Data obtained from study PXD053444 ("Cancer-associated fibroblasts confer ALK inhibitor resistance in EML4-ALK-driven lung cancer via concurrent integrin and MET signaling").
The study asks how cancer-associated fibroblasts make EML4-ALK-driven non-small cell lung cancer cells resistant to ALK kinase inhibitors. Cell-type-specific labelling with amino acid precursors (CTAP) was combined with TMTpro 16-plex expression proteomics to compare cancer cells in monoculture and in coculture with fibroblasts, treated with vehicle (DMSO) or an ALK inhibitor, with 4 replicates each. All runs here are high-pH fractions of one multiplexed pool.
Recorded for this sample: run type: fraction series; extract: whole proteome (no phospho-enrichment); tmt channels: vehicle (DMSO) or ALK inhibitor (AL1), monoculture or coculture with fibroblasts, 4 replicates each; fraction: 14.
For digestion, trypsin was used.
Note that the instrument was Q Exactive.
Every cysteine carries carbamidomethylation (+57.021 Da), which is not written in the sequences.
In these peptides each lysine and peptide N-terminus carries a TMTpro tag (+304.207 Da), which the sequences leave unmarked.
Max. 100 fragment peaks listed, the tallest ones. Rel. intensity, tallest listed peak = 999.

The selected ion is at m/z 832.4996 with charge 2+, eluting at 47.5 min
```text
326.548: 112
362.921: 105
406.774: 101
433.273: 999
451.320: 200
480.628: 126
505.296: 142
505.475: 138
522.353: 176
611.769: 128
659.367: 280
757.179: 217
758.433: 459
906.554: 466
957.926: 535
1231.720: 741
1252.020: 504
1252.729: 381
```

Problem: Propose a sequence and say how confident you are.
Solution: QPEVPSSLAK
Probability: 99%

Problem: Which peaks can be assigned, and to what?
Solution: b1+ 433.273 | y1+ 451.320 | y2+ 522.353 | b3+ 659.367 | b4+ 758.433 | y6+ 906.554 | y9+ 1231.720

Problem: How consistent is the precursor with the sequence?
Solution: The theoretical value, m/z 832.4974, yields a relative error of +2.7 ppm.

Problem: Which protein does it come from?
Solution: Protein Niban 1 (NIBAN1, Q9BZQ8), residues 627 to 636.